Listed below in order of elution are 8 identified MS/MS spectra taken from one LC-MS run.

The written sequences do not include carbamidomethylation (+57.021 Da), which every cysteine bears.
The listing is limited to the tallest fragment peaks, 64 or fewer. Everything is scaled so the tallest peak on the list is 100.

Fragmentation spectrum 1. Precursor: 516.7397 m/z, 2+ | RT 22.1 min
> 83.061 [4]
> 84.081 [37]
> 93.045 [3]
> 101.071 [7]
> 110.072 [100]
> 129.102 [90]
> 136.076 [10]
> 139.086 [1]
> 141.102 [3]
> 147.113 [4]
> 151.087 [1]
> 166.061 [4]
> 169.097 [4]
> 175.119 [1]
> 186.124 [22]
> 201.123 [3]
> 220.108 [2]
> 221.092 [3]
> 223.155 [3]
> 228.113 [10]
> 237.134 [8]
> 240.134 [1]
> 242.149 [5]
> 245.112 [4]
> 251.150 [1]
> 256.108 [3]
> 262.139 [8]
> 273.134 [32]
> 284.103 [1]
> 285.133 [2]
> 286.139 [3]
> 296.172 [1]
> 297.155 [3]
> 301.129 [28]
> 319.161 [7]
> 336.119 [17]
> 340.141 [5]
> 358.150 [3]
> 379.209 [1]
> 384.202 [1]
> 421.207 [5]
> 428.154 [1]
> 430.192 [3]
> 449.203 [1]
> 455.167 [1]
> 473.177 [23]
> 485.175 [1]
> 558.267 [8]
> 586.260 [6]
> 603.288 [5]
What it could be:
#1 HYGDLQGKD	secure
Peaks accounted for: 262.139: y2, 319.161: y3, 301.129: b2, 358.150: b3, 473.177: b4, 586.260: b5, 245.112: y2-NH3, 430.192: y4-NH3, 340.141: b3-H2O, 455.167: b4-H2O, 273.134: a2, 558.267: a5, 186.124: internal-GK, 221.092: internal-YG, 242.149: internal-LQ, 286.139: internal-GDL, 336.119: internal-YGD, 449.203: internal-YGDL, 84.081: imm. K-NH3, 101.071: imm. Q, 110.072: imm. H, 136.076: imm. Y

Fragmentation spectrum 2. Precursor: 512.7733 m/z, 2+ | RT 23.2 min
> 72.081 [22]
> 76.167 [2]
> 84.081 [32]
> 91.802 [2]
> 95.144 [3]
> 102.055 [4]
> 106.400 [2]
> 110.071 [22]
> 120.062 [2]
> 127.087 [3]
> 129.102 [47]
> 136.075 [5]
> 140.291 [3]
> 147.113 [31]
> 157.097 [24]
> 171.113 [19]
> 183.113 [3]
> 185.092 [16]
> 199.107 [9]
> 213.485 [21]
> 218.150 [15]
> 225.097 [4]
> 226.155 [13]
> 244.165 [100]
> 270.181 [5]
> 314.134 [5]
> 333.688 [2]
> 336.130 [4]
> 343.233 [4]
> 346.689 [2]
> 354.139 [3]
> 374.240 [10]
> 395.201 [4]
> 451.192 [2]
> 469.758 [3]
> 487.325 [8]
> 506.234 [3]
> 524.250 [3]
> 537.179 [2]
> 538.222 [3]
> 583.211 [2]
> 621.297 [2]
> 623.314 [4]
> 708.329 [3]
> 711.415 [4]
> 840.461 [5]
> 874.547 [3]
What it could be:
#1 SPESHIGVAK	secure
Peaks accounted for: 147.113: y1, 218.150: y2, 374.240: y4, 487.325: y5, 244.165: y5 2+, 711.415: y7, 840.461: y8, 185.092: b2, 314.134: b3, 538.222: b5, 708.329: b7, 129.102: y1-H2O, 395.201: b8-H2O 2+, 157.097: a2, 171.113: internal-IG, 225.097: internal-SH, 270.181: internal-IGV, 336.130: internal-ESH-H2O, 354.139: internal-ESH, 451.192: internal-PESH, 621.297: internal-PESHIG, 72.081: imm. V, 84.081: imm. K-NH3, 102.055: imm. E, 110.071: imm. H

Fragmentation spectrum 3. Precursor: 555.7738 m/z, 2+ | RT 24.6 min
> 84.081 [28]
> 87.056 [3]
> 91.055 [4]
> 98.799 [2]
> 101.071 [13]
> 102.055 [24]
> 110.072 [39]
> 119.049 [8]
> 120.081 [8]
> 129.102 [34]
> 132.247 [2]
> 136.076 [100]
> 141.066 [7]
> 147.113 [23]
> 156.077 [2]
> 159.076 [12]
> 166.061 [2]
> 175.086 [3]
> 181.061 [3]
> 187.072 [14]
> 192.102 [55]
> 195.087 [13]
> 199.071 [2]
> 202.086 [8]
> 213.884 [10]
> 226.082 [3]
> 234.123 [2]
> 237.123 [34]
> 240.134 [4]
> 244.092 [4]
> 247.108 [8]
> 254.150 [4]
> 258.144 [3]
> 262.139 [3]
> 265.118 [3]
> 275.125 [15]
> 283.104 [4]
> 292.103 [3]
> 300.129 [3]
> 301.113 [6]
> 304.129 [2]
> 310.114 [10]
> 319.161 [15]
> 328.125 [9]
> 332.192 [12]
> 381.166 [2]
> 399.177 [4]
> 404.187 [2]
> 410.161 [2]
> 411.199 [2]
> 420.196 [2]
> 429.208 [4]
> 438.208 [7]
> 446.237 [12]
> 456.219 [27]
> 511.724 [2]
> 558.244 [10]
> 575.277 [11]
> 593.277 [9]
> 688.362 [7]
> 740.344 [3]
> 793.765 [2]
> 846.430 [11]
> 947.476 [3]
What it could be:
#1 YTGTLENGQK	secure
Peaks accounted for: 147.113: y1, 332.192: y3, 446.237: y4, 575.277: y5, 688.362: y6, 846.430: y8, 947.476: y9, 265.118: b2, 129.102: y1-H2O, 258.144: y2-NH3, 429.208: y4-NH3, 247.108: b2-H2O, 304.129: b3-H2O, 237.123: a2, 283.104: internal-ENG-H2O, 300.129: internal-NGQ, 301.113: internal-ENG, 84.081: imm. K-NH3, 87.056: imm. N, 101.071: imm. Q, 102.055: imm. E, 136.076: imm. Y

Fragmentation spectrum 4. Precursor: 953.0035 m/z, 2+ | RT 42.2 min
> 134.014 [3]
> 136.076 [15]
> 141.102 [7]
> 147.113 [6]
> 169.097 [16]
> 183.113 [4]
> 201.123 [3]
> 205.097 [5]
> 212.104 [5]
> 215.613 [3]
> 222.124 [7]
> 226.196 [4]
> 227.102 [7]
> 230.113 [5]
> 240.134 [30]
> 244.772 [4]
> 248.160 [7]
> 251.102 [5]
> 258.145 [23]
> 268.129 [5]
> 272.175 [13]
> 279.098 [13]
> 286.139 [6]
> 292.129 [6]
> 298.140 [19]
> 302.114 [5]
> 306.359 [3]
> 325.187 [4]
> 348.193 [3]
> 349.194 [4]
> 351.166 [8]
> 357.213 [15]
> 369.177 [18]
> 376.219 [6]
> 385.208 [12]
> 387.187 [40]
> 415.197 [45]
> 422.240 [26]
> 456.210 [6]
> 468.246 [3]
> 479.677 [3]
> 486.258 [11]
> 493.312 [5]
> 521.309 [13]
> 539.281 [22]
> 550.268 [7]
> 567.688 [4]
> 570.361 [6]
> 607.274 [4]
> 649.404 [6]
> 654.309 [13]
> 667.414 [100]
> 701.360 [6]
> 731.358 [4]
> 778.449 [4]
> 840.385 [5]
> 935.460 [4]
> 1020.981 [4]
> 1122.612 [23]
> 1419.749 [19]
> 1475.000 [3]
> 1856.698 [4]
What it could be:
#1 EKEVPAEPETQPPVQVK	probable
Peaks accounted for: 147.113: y1, 570.361: y5, 667.414: y6, 1122.612: y10, 1419.749: y13, 258.145: b2, 387.187: b3, 486.258: b4, 357.213: y3-NH3, 778.449: y7-NH3, 240.134: b2-H2O, 369.177: b3-H2O, 468.246: b4-H2O, 141.102: internal-PA-CO, 169.097: internal-PA, 212.104: internal-TQ-H2O, 227.102: internal-EP, 230.113: internal-TQ, 298.140: internal-PAE, 325.187: internal-PVQ, 422.240: internal-QPPV, 456.210: internal-PETQ, 521.309: internal-PPVQV

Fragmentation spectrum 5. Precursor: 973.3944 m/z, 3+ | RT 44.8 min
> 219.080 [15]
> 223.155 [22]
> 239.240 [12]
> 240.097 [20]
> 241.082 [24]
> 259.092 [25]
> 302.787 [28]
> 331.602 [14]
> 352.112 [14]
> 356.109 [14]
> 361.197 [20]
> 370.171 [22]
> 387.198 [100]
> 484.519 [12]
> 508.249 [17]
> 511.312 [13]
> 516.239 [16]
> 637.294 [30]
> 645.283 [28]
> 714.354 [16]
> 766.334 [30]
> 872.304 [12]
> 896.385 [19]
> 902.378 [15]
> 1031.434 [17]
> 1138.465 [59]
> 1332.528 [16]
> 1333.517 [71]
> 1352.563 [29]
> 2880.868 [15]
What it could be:
#1 HIQEEEEQDVDMTGDEEQEEEPDR as its M+2 isotope	secure
Peaks accounted for: 387.198: y3, 516.239: y4, 645.283: y5, 902.378: y7, 1031.434: y8, 1332.528: y11, 1333.517: y22 2+, 508.249: b4, 637.294: b5, 766.334: b6, 1138.465: b9, 1352.563: b11, 370.171: y3-NH3, 361.197: b3-H2O, 223.155: a2, 241.082: internal-EE-H2O, 259.092: internal-EE

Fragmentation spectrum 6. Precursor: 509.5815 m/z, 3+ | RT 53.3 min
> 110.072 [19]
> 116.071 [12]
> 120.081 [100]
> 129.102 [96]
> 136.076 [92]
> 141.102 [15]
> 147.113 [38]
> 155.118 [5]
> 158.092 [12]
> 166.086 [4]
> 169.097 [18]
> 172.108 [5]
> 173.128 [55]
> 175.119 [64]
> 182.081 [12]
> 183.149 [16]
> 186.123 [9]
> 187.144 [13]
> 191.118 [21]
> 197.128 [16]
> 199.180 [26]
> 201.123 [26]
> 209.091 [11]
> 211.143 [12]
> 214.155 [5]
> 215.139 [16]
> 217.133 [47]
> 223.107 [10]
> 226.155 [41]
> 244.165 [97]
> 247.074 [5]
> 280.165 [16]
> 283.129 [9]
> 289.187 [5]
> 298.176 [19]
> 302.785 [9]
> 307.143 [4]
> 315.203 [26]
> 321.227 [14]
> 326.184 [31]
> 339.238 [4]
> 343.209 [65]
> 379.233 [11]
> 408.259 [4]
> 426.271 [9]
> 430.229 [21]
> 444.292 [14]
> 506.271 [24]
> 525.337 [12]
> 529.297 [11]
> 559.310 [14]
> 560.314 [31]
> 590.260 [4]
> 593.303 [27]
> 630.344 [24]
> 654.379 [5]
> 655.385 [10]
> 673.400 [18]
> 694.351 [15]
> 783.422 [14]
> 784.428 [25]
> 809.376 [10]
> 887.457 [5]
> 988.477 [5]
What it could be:
#1 DKPFVMDTSYPAR	secure
Peaks accounted for: 175.119: y1, 343.209: y3, 172.108: y3 2+, 506.271: y4, 593.303: y5, 694.351: y6, 809.376: y7, 158.092: y1-NH3, 326.184: y3-NH3, 590.260: internal-PFVMD, 120.081: imm. F, 136.076: imm. Y

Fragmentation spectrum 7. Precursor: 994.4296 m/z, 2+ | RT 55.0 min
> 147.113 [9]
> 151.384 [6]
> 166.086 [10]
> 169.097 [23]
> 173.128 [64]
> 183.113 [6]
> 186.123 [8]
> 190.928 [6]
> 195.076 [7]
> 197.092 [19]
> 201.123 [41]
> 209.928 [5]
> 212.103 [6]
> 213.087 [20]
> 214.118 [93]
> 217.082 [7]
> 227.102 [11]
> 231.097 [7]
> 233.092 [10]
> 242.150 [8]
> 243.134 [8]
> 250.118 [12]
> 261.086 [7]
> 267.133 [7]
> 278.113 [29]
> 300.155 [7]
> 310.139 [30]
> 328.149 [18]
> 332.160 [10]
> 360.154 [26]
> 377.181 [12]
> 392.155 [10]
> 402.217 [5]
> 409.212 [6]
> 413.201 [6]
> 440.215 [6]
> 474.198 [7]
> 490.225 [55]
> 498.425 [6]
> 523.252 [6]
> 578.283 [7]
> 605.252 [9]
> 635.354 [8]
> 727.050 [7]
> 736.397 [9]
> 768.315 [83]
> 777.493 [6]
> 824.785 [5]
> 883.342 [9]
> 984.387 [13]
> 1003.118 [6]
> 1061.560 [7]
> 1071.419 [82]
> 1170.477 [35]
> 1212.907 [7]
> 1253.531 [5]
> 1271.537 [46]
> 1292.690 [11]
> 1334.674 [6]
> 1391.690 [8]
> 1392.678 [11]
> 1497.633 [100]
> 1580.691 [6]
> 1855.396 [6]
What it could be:
#1 VNYNPETVSTDYDEADR	secure
Peaks accounted for: 490.225: y4, 605.252: y5, 768.315: y6, 883.342: y7, 984.387: y8, 1071.419: y9, 1271.537: y11, 1497.633: y13, 214.118: b2, 377.181: b3, 1253.531: y11-H2O, 197.092: b2-NH3, 360.154: b3-NH3, 474.198: b4-NH3, 186.123: a2, 173.128: internal-TV-CO, 183.113: internal-TV-H2O, 201.123: internal-TV, 212.103: internal-NP, 213.087: internal-ET-H2O, 217.082: internal-TD, 227.102: internal-PE, 231.097: internal-ET, 250.118: internal-NY-CO, 278.113: internal-NY, 310.139: internal-PET-H2O, 328.149: internal-PET, 392.155: internal-NYN

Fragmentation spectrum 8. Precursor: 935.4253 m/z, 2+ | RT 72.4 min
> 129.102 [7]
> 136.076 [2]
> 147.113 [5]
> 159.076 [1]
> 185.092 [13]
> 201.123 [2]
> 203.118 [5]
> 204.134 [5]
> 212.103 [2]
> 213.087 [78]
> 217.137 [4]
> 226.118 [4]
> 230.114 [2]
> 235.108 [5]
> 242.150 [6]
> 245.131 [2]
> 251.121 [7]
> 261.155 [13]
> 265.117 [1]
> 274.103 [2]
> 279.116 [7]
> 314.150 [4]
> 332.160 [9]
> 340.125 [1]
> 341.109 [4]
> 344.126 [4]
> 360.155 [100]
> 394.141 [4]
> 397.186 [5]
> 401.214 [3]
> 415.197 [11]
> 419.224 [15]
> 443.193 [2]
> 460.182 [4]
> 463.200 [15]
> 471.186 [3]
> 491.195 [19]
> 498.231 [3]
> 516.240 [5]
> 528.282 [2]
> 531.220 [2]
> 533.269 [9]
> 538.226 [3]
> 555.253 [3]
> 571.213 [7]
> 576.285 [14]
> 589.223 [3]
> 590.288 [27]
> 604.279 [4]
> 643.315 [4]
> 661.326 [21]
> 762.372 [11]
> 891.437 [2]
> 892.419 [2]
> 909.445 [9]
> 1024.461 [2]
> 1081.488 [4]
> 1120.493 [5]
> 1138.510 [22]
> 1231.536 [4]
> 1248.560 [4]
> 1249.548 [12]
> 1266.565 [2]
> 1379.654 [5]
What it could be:
#1 PDFMLQGGDFTAGNGTGGK	secure
Peaks accounted for: 147.113: y1, 204.134: y2, 261.155: y3, 419.224: y5, 533.269: y6, 590.288: y7, 661.326: y8, 762.372: y9, 909.445: y10, 1024.461: y11, 1081.488: y12, 1138.510: y13, 1266.565: y14, 1379.654: y15, 213.087: b2, 360.155: b3, 491.195: b4, 604.279: b5, 129.102: y1-H2O, 401.214: y5-H2O, 516.240: y6-NH3, 643.315: y8-H2O, 891.437: y10-H2O, 892.419: y10-NH3, 1120.493: y13-H2O, 1248.560: y14-H2O, 1249.548: y14-NH3, 185.092: a2, 332.160: a3, 463.200: a4, 576.285: a5, 159.076: internal-GT, 212.103: internal-TAG-H2O, 217.137: internal-ML-CO, 230.114: internal-TAG, 242.150: internal-LQ, 245.131: internal-ML, 251.121: internal-FM-CO, 279.116: internal-FM, 394.141: internal-DFM

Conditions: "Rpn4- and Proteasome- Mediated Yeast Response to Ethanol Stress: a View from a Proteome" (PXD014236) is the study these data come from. Sample organism: Saccharomyces cerevisiae. Cells lysed by sonication in ProteaseMAX, reduced, alkylated, trypsin digested, desalted on Oasis HLB. Nano LC C18 (120 min gradient) on Q Exactive HF, DDA top 15. Sample conditions: medium: YPD. Enzyme used for proteolysis: trypsin. Acquisition instrument: Q Exactive HF.